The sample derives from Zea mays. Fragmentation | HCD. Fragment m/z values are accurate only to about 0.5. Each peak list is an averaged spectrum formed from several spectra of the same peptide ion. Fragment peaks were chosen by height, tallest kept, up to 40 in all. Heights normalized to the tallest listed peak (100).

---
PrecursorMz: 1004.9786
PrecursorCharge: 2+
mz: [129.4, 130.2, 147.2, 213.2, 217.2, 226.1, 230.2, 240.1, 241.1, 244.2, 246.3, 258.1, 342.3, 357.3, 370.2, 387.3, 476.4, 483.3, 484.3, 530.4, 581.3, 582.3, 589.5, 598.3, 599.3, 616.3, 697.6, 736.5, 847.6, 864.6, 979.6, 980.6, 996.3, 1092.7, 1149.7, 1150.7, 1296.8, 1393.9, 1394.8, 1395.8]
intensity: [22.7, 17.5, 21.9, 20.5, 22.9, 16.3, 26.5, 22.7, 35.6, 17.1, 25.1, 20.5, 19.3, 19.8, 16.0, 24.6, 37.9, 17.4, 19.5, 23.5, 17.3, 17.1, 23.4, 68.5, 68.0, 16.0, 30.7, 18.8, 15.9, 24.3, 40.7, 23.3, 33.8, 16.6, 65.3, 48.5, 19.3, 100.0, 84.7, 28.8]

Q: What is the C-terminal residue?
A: Lysine (K).

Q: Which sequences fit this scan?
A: QEENDPFGLDQFLTEVK, 99%

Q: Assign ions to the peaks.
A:
| m/z | ion |
|---|---|
| 147.2 | y1 |
| 246.3 | y2 |
| 476.4 | y4 |
| 589.5 | y5 |
| 736.5 | y6 |
| 864.6 | y7 |
| 979.6 | y8 |
| 1092.7 | y9 |
| 1149.7 | y10 |
| 1296.8 | y11 |
| 1393.9 | y12 |
| 697.6 | y12^2+ |
| 258.1 | b2 |
| 387.3 | b3 |
| 616.3 | b5 |
| 357.3 | y3-H2O |
| 847.6 | y7-NH3 |
| 240.1 | b2-H2O |
| 241.1 | b2-NH3 |
| 370.2 | b3-NH3 |
| 483.3 | b4-H2O |
| 484.3 | b4-NH3 |
| 598.3 | b5-H2O |
| 230.2 | a2 |
| 996.3 | parent-H2O^2+ |
| 980.6 | y8 isotope |
| 1150.7 | y10 isotope |
| 1394.8 | y12 isotope |

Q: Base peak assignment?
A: The signal at m/z 1393.9 is annotated y12: the last 12 residues (PFGLDQFLTEVK), charge 1+.